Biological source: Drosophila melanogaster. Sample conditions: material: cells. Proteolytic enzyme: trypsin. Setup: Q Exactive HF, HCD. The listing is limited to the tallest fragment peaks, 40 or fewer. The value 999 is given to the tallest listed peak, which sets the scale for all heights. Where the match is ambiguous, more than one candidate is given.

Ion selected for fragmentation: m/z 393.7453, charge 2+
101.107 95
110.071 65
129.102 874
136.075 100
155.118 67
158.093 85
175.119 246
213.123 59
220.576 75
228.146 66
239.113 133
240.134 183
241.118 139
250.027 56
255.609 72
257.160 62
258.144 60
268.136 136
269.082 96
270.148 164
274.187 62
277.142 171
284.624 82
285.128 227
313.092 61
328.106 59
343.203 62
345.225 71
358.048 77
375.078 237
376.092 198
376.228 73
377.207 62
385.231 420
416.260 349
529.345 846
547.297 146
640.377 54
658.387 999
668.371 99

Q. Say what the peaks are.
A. [(175.119, "y1 +R"), (274.187, "y2 +V"), (345.225, "y3 +A"), (416.260, "y4 +A"), (529.345, "y5 +L"), (658.387, "y6 +E"), (258.144, "b2 +KE"), (158.093, "y1-NH3"), (640.377, "y6-H2O"), (240.134, "b2-H2O"), (241.118, "b2-NH3"), (213.123, "b4-NH3²⁺"), (101.107, "a1"), (385.231, "prec-NH3²⁺")]

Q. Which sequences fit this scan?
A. KELAAVR 99%

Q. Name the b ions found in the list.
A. b2.

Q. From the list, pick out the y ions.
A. y1, y2, y3, y4, y5 and y6.

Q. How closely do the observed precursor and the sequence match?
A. The calculated m/z is 393.7452, so the error is +0.1 ppm.

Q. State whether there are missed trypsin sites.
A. Cleavage was missed after K1, for a total of 1.